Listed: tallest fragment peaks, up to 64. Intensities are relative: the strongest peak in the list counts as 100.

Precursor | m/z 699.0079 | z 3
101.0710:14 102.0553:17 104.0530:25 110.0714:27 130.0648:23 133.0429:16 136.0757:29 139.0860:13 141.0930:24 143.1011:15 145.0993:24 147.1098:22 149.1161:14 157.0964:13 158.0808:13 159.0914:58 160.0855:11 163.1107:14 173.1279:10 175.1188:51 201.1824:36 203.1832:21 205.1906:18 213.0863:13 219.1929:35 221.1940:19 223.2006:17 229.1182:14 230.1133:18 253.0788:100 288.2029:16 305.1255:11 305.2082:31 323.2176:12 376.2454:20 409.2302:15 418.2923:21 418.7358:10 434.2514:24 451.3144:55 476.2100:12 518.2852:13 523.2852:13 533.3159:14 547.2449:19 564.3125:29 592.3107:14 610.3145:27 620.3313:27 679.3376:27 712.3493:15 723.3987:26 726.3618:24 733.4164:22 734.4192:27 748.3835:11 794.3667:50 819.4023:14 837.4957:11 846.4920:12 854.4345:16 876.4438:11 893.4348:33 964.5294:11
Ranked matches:
* [iTRAQ8plex]-AM[Oxidation]SIMNSFVN[Deamidated]DIFER - 99%
Chemical formula: C84[13C]7H143N22[15N]O29S2
Calculated monoisotopic mass: 2094.0069 Da
Matched intensity: 25%
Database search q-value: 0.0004
Order not shown by the fragments: N6-F8, I12-E14
Fragment matches: 175.1188 is y1; 794.3667 is y6; 893.4348 is y7; 564.3125 is y4; 610.3145 is b3; 679.3376 is y5; 723.3987 is b4; 104.0530 is imm(M); 376.2454 is b1; 102.0553 is imm(E); 854.4345 is b5; 592.3107 is b3-18; 523.2852 is b2

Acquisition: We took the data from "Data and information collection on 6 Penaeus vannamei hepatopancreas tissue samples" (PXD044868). Origin (species): Penaeus vannamei. Proteolytic enzyme: trypsin. Instrument | Q Exactive HF.